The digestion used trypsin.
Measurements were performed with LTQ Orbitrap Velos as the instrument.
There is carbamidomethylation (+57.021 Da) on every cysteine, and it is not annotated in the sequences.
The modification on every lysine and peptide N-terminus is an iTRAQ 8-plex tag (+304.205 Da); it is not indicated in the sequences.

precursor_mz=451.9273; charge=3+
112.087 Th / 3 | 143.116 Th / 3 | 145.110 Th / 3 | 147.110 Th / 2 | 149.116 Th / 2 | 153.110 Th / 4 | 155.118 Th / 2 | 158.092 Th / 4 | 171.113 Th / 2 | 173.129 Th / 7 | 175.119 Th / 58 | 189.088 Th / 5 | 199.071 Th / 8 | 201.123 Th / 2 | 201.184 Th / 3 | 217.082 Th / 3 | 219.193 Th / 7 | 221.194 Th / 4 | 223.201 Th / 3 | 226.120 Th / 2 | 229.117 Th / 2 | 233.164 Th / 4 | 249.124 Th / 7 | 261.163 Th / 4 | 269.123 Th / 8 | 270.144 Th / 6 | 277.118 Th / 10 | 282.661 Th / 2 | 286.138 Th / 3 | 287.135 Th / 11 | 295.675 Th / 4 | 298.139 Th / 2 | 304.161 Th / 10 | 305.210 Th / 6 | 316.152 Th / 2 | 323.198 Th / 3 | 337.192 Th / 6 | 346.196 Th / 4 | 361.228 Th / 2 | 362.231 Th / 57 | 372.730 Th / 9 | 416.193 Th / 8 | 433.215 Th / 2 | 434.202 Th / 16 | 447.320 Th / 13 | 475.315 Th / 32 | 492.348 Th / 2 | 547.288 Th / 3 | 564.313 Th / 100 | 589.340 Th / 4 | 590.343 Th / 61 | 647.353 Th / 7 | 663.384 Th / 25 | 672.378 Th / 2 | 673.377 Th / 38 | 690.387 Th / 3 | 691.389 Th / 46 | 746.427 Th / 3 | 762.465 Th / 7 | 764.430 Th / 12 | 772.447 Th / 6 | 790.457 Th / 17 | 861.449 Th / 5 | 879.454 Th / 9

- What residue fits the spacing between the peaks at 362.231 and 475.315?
  The gap comes to 113.084. The residue that fits is leucine or isoleucine (L/I), residue mass 113.084.

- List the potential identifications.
  GIDTVLFER
Confidence: 0.99
Competing matches: -

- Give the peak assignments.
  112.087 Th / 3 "R-NH3 immonium" | 143.116 Th / 3 "unknown" | 145.110 Th / 3 "unknown" | 147.110 Th / 2 "unknown" | 149.116 Th / 2 "unknown" | 153.110 Th / 4 "unknown" | 155.118 Th / 2 "unknown" | 158.092 Th / 4 "y1-NH3" | 171.113 Th / 2 "unknown" | 173.129 Th / 7 "int(TV-CO)" | 175.119 Th / 58 "y1" | 189.088 Th / 5 "int(DT-CO)" | 199.071 Th / 8 "int(DT-H2O)" | 201.123 Th / 2 "int(TV)" | 201.184 Th / 3 "unknown" | 217.082 Th / 3 "int(DT)" | 219.193 Th / 7 "unknown" | 221.194 Th / 4 "unknown" | 223.201 Th / 3 "unknown" | 226.120 Th / 2 "y3(2+)" | 229.117 Th / 2 "int(ID)" | 233.164 Th / 4 "unknown" | 249.124 Th / 7 "int(FE-CO)" | 261.163 Th / 4 "unknown" | 269.123 Th / 8 "unknown" | 270.144 Th / 6 "unknown" | 277.118 Th / 10 "int(FE)" | 282.661 Th / 2 "y4(2+)" | 286.138 Th / 3 "unknown" | 287.135 Th / 11 "y2-NH3" | 295.675 Th / 4 "unknown" | 298.139 Th / 2 "int(DTV-H2O)" | 304.161 Th / 10 "y2" | 305.210 Th / 6 "tag ion" | 316.152 Th / 2 "int(DTV)" | 323.198 Th / 3 "unknown" | 337.192 Th / 6 "unknown" | 346.196 Th / 4 "unknown" | 361.228 Th / 2 "unknown" | 362.231 Th / 57 "b1" | 372.730 Th / 9 "unknown" | 416.193 Th / 8 "unknown" | 433.215 Th / 2 "y3-H2O" | 434.202 Th / 16 "y3-NH3" | 447.320 Th / 13 "a2" | 475.315 Th / 32 "b2" | 492.348 Th / 2 "unknown" | 547.288 Th / 3 "y4-NH3" | 564.313 Th / 100 "y4" | 589.340 Th / 4 "unknown" | 590.343 Th / 61 "b3" | 647.353 Th / 7 "unknown" | 663.384 Th / 25 "y5" | 672.378 Th / 2 "unknown" | 673.377 Th / 38 "b4-H2O" | 690.387 Th / 3 "unknown" | 691.389 Th / 46 "b4" | 746.427 Th / 3 "y6-H2O" | 762.465 Th / 7 "a5" | 764.430 Th / 12 "y6" | 772.447 Th / 6 "b5-H2O" | 790.457 Th / 17 "b5" | 861.449 Th / 5 "y7-H2O" | 879.454 Th / 9 "y7"

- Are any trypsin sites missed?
  It has none.

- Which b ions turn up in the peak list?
  b1, b2, b3, b4 and b5.